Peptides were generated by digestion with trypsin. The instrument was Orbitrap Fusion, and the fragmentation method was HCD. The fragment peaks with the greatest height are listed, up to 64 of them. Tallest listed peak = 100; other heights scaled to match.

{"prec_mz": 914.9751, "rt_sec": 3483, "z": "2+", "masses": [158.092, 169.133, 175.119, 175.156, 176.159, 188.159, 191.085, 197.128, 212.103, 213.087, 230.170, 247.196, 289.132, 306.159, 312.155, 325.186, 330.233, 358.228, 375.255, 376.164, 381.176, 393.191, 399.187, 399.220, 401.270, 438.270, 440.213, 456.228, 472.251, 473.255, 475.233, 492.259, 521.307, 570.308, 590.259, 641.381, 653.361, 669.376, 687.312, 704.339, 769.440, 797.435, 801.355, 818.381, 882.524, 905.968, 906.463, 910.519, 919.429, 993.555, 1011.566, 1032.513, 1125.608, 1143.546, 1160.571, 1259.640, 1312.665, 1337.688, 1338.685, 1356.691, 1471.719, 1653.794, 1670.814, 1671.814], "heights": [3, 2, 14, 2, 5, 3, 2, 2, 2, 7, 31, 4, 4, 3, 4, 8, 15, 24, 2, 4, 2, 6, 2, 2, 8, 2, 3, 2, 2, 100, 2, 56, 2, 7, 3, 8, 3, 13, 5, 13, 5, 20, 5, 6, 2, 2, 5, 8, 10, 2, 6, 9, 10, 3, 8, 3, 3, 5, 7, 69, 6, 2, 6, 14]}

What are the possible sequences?
- [TMT6plex]-QDPVQLTNPDVSMR: 0.99

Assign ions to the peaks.
158.092 → y1-NH3
169.133 → internal-PV-CO
175.119 → y1
197.128 → internal-PV
212.103 → internal-NP
213.087 → internal-DP
230.170 → tag ion
289.132 → y2-NH3
306.159 → y2
312.155 → internal-DPV
325.186 → internal-PVQ
330.233 → a1
358.228 → b1
376.164 → y3-NH3
393.191 → y3
399.187 → internal-PDVS
438.270 → internal-PVQL
440.213 → internal-DPVQ
456.228 → b2-NH3
473.255 → b2
475.233 → y4-NH3
492.259 → y4
570.308 → b3
590.259 → y5-NH3
641.381 → a4
653.361 → internal-PVQLTN
669.376 → b4
687.312 → y6-NH3
704.339 → y6
769.440 → a5
797.435 → b5
801.355 → y7-NH3
818.381 → y7
882.524 → a6
905.968 → p-H2O(2+)
906.463 → p-NH3(2+)
910.519 → b6
919.429 → y8
993.555 → b7-H2O
1011.566 → b7
1032.513 → y9
1125.608 → b8
1143.546 → y10-NH3
1160.571 → y10
1259.640 → y11
1337.688 → b10
1338.685 → y12-H2O
1356.691 → y12
1471.719 → y13

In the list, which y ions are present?
y1, y2, y3, y4, y6, y7, y8, y9, y10, y11, y12 and y13.